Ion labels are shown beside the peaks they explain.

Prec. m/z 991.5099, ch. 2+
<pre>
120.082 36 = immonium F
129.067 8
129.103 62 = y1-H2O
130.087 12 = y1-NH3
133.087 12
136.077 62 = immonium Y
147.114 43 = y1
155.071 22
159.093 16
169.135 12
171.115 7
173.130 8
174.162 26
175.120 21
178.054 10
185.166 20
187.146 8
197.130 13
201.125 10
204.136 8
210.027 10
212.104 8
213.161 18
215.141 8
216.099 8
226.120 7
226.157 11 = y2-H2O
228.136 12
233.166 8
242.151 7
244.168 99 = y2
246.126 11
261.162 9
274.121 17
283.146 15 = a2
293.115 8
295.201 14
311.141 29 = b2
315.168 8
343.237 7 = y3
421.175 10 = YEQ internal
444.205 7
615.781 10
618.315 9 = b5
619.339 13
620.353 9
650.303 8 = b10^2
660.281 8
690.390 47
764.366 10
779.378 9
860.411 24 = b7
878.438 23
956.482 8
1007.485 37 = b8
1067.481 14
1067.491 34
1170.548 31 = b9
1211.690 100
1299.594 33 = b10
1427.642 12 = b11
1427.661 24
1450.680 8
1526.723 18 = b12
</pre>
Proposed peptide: FYVAHNQFYEQVLVPK [near certain, 99%]
Chemical formula: C96H136N22O24
Calculated monoisotopic mass: 1981.0098 Da
Bonds covered: 11 of 15
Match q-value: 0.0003
Protein: Threonylcarbamoyladenosine tRNA methylthiotransferase (CDKAL1, Q5VV42)
Location: 451-466
Organism: Homo sapiens
Stretches of unproven order: F1-Y2, V3-H5, N6-Q7

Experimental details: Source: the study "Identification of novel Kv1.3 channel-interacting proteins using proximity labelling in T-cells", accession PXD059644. The sample was prepared from Homo sapiens. Sample details: strain: Jurkat clone E6-1; material: cells; medium: RPMI-1640 with 10% FBS. The enzyme used for digestion was trypsin. Note that the instrument was Q Exactive. Where isotope peaks gave a fragment's charge, it was converted to its singly charged m/z.